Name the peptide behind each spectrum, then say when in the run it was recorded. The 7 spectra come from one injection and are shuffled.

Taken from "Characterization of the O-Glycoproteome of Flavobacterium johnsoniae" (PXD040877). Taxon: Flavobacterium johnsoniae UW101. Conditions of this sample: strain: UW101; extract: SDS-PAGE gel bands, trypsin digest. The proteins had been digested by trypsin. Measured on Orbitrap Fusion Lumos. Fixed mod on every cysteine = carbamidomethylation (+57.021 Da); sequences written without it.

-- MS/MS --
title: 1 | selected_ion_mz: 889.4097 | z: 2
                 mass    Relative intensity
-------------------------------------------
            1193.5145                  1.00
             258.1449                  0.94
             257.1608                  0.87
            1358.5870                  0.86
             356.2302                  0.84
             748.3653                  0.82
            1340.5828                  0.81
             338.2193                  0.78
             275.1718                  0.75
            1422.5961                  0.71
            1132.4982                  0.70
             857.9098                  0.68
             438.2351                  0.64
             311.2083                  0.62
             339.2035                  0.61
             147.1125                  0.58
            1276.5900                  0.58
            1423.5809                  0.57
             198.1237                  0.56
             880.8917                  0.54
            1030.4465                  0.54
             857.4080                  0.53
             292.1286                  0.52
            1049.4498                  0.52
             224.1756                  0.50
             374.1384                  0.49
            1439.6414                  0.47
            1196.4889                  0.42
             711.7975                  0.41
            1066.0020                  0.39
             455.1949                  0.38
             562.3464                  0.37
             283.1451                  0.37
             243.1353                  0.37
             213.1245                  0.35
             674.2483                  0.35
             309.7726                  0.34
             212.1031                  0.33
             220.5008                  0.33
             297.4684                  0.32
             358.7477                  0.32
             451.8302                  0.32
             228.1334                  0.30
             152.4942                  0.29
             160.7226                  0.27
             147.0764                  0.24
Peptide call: KLNPEM[Oxidation]ADDYFYQK, firm
Annotated peaks:
| m/z | ion |
|---|---|
| 147.11 | y1 |
| 212.10 | int. NP |
| 224.18 | b2-H2O |
| 228.13 | int. LN |
| 257.16 | y2-H2O |
| 258.14 | y2-NH3 |
| 275.17 | y2 |
| 292.13 | int. YQ |
| 338.22 | b3-H2O |
| 339.20 | b3-NH3 |
| 356.23 | b3 |
| 374.14 | int. PEM[Oxidation] |
| 438.24 | y3 |
| 711.80 | y11 2+ |
| 748.37 | y5 |
| 857.41 | precursor-CH4SO 2+ |
| 857.91 | precursor-CH4SO 2+ M+1 |
| 880.89 | precursor-NH3 2+ |
| 1030.45 | b9 |
| 1049.45 | y8 |
| 1132.50 | y9-CH4SO |
| 1193.51 | b10 |
| 1196.49 | y9 |
| 1276.59 | b11-CH4SO |
| 1340.58 | b11 |
| 1358.59 | y11-CH4SO |
| 1422.60 | y11 |
| 1439.64 | b12-CH4SO |
Eluted at 28.4 min

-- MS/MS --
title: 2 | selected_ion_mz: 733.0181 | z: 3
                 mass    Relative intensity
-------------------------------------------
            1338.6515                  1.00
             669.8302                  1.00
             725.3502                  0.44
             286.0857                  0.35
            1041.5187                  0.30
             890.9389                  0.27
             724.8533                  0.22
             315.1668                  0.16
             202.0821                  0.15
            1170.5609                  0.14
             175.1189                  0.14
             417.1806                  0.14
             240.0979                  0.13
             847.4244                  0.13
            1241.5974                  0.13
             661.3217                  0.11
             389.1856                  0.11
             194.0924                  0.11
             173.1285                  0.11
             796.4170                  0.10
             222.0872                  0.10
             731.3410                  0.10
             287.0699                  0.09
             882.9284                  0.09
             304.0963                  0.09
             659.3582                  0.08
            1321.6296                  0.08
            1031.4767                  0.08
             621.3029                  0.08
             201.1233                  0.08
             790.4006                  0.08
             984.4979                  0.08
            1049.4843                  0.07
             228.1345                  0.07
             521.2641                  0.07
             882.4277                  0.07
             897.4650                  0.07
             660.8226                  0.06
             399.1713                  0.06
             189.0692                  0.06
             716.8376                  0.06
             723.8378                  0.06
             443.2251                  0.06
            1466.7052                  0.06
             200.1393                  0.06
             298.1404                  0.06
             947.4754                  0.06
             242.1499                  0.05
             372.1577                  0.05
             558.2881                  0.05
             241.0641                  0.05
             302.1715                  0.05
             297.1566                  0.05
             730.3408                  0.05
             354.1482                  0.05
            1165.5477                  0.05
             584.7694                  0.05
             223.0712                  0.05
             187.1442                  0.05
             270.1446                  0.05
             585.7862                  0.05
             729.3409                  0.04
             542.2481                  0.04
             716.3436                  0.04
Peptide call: [Acetyl]-M[Oxidation]NLSNLQPAEGSTHNQNKR, firm
Annotated peaks:
| m/z | ion |
|---|---|
| 173.13 | int. LS-CO |
| 175.12 | y1 |
| 200.14 | int. NL-CO |
| 201.12 | int. LS |
| 202.08 | int. SN |
| 228.13 | int. NL |
| 240.10 | b2-CH4SO |
| 242.15 | int. LQ |
| 286.09 | b2-H2O |
| 287.07 | b2-NH3 |
| 297.16 | int. QPA |
| 298.14 | int. PAE |
| 304.10 | b2 |
| 315.17 | int. NLS |
| 389.19 | a3 |
| 399.17 | b3-H2O |
| 417.18 | b3 |
| 443.23 | int. SNLQ |
| 521.26 | y9 2+ |
| 585.79 | y10 2+ |
| 621.30 | y11 2+ |
| 659.36 | y5 |
| 660.82 | y12-H2O 2+ |
| 661.32 | y12-NH3 2+ |
| 669.83 | y12 2+ |
| 724.85 | y13-H2O 2+ |
| 725.35 | y13-NH3 2+ |
| 731.34 | b6 |
| 790.40 | y14 2+ |
| 796.42 | y6 |
| 847.42 | y15 2+ |
| 882.43 | y16-NH3 2+ |
| 882.93 | y16-NH3 2+ M+1 |
| 890.94 | y16 2+ |
| 897.47 | y7 |
| 947.48 | y17 2+ |
| 984.50 | y8 |
| 1041.52 | y9 |
| 1170.56 | y10 |
| 1241.60 | y11 |
| 1321.63 | y12-NH3 |
| 1338.65 | y12 |
| 1466.71 | y13 |
Eluted at 23.0 min

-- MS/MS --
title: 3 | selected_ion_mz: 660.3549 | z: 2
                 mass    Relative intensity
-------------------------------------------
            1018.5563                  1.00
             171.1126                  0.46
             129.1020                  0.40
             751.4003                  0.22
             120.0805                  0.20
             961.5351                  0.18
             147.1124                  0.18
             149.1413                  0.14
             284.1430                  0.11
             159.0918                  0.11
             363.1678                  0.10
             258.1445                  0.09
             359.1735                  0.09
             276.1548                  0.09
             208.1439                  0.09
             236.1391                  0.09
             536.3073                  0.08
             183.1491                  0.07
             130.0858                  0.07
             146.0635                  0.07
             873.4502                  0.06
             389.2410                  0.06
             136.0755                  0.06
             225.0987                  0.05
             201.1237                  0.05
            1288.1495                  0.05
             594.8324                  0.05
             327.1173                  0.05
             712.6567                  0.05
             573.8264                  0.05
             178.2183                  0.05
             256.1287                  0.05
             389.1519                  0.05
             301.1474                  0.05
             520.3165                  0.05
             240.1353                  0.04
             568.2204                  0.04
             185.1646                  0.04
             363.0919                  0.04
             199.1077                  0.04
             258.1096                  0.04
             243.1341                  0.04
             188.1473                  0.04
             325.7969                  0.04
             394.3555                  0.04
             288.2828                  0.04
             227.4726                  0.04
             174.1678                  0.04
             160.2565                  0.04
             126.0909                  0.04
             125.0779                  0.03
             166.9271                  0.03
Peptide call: [Acetyl]-MKGPISQFIEK, firm
Annotated peaks:
| m/z | ion |
|---|---|
| 120.08 | F immonium |
| 129.10 | y1-H2O |
| 130.09 | y1-NH3 |
| 146.06 | a1 |
| 147.11 | y1 |
| 201.12 | int. IS |
| 243.13 | int. IE |
| 258.14 | y2-H2O |
| 276.15 | y2 |
| 284.14 | b2-H2O |
| 359.17 | b3 |
| 363.17 | int. SQF |
| 389.24 | y3 |
| 536.31 | y4 |
| 573.83 | y10 2+ |
| 751.40 | y6 |
| 961.54 | y8 |
| 1018.56 | y9 |
Eluted at 36.0 min

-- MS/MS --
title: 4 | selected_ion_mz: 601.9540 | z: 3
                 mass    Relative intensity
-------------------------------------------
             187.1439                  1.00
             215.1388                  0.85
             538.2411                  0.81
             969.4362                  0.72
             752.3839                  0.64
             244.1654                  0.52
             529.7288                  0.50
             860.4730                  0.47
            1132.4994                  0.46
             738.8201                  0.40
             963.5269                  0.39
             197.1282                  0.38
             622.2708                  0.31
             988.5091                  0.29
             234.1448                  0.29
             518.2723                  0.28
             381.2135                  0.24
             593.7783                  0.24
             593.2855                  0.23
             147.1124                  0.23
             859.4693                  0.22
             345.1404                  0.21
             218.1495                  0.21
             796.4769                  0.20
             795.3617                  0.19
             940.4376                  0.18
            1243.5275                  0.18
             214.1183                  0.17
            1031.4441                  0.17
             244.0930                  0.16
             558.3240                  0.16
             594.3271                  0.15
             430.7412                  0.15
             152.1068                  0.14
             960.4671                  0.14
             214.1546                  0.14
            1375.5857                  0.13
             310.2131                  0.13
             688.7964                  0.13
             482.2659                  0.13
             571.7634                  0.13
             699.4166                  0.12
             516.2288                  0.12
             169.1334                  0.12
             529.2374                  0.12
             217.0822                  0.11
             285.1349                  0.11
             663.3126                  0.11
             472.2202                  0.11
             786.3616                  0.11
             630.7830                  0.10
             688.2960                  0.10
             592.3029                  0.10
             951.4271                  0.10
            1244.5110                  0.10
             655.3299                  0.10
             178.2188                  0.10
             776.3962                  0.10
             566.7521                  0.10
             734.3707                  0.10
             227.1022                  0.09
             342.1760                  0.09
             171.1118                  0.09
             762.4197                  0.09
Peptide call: LTITDQYGCPHHFSK, firm
Annotated peaks:
| m/z | ion |
|---|---|
| 147.11 | y1 |
| 187.14 | a2 |
| 197.13 | b2-H2O |
| 215.14 | b2 |
| 217.08 | int. TD |
| 234.14 | y2 |
| 244.09 | int. DQ |
| 285.13 | int. HF |
| 310.21 | b3-H2O |
| 345.14 | int. TDQ |
| 381.21 | y3 |
| 518.27 | y4 |
| 566.75 | y9 2+ |
| 622.27 | y10-NH3 2+ |
| 630.78 | y10 2+ |
| 655.33 | y5 |
| 688.30 | y11 2+ |
| 688.80 | y11 2+ M+1 |
| 734.37 | y6-H2O |
| 738.82 | y12 2+ |
| 752.38 | y6 |
| 786.36 | y13-H2O 2+ |
| 795.36 | y13 2+ |
| 951.43 | y8-H2O |
| 969.44 | y8 |
| 1132.50 | y9 |
| 1243.53 | y10-NH3 |
| 1375.59 | y11 |
Eluted at 25.0 min

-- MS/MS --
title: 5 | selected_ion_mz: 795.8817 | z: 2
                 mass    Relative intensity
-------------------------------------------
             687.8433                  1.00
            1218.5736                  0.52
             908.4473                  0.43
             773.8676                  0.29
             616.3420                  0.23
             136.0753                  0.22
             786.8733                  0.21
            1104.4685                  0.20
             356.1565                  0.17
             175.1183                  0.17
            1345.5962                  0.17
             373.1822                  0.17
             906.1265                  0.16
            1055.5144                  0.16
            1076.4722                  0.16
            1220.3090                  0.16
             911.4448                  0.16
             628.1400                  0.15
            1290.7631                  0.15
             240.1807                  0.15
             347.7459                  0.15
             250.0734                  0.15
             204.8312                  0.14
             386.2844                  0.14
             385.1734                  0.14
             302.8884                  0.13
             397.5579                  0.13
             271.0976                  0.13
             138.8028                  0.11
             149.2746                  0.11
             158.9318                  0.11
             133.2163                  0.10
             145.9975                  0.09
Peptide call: TDRYFYEELAGAR, firm
Annotated peaks:
| m/z | ion |
|---|---|
| 136.08 | Y immonium |
| 175.12 | y1 |
| 356.16 | b3-NH3 |
| 373.18 | b3 |
| 616.34 | y6 |
| 687.84 | y11 2+ |
| 786.87 | precursor-H2O 2+ |
| 908.45 | y8 |
| 1055.51 | y9 |
| 1076.47 | a8 |
| 1104.47 | b8 |
| 1218.57 | y10 |
| 1345.60 | b11 |
Eluted at 32.5 min

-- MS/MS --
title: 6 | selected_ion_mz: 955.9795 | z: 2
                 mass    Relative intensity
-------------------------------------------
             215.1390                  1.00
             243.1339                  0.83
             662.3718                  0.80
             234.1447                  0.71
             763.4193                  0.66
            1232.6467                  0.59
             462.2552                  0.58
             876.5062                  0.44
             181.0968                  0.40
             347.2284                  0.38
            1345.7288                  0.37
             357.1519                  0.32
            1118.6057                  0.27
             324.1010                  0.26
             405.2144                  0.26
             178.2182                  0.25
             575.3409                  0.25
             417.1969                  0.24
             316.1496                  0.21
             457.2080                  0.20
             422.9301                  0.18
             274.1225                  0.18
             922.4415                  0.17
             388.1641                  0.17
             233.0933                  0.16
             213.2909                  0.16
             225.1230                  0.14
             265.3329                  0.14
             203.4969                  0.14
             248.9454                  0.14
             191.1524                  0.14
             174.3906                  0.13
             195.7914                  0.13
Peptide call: ELYCLNNQLTSLDLSK, firm
Annotated peaks:
| m/z | ion |
|---|---|
| 215.14 | a2 |
| 225.12 | b2-H2O |
| 234.14 | y2 |
| 243.13 | b2 |
| 274.12 | int. CL |
| 316.15 | int. SLD |
| 324.10 | int. YC |
| 347.23 | y3 |
| 357.15 | int. NNQ |
| 388.16 | int. CLN |
| 417.20 | int. TSLD |
| 462.26 | y4 |
| 575.34 | y5 |
| 662.37 | y6 |
| 763.42 | y7 |
| 876.51 | y8 |
| 1118.61 | y10 |
| 1232.65 | y11 |
| 1345.73 | y12 |
Eluted at 40.8 min

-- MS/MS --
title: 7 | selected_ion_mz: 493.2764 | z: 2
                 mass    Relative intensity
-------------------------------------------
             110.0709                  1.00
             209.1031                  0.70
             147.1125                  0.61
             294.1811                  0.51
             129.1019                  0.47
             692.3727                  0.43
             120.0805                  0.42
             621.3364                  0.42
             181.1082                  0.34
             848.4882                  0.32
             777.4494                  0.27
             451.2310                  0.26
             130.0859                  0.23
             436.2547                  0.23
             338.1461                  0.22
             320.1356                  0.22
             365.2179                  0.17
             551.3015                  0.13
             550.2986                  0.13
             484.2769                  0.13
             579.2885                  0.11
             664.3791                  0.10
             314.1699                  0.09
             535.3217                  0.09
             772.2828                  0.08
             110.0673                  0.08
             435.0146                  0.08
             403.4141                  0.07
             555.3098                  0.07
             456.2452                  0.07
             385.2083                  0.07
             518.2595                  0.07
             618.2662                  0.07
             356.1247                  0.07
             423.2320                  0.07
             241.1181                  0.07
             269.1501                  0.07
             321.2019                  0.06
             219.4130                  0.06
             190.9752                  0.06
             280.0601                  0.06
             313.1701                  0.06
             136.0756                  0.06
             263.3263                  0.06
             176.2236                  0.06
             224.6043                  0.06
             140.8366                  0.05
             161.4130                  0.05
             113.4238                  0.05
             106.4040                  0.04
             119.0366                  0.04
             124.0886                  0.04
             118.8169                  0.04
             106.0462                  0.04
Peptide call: HAEIVAAFK, firm
Annotated peaks:
| m/z | ion |
|---|---|
| 110.07 | H immonium |
| 120.08 | F immonium |
| 129.10 | y1-H2O |
| 130.09 | y1-NH3 |
| 147.11 | y1 |
| 181.11 | a2 |
| 209.10 | b2 |
| 294.18 | y2 |
| 314.17 | int. AEI |
| 320.14 | b3-H2O |
| 338.15 | b3 |
| 365.22 | y3 |
| 423.23 | a4 |
| 436.25 | y4 |
| 451.23 | b4 |
| 535.32 | y5 |
| 550.30 | b5 |
| 621.34 | b6 |
| 664.38 | a7 |
| 692.37 | b7 |
| 777.45 | y7 |
| 848.49 | y8 |
Eluted at 24.5 min